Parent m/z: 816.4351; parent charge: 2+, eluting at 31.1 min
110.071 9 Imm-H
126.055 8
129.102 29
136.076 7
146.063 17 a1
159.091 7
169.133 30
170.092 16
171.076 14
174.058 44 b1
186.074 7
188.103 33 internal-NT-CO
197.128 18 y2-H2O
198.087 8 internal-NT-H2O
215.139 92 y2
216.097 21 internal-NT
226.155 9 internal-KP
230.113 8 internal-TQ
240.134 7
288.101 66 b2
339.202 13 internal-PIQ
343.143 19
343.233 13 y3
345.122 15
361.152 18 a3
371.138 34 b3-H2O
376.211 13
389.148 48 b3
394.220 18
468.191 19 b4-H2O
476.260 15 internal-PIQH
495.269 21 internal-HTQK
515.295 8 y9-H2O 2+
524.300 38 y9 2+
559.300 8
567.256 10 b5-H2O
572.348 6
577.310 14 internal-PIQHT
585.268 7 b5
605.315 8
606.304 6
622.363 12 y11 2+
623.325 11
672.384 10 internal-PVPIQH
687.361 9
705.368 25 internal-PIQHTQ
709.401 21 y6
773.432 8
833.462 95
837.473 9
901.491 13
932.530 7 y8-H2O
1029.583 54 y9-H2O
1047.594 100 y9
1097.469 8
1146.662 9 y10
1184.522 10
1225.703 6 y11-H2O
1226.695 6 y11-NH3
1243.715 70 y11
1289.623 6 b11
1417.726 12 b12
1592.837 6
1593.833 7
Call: (ac)-MNTPVPIQHTQKPV - 99%
Modifications: acetylation on the N-terminus; Matched intensity: 70%; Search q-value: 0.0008; Protein's organism: Diaphorina citri; Neutral mass: 1630.856 Da

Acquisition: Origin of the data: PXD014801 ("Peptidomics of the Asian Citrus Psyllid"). Species: Diaphorina citri. These peptides were analyzed without prior protease digestion. Instrument for these spectra: Orbitrap Fusion Lumos.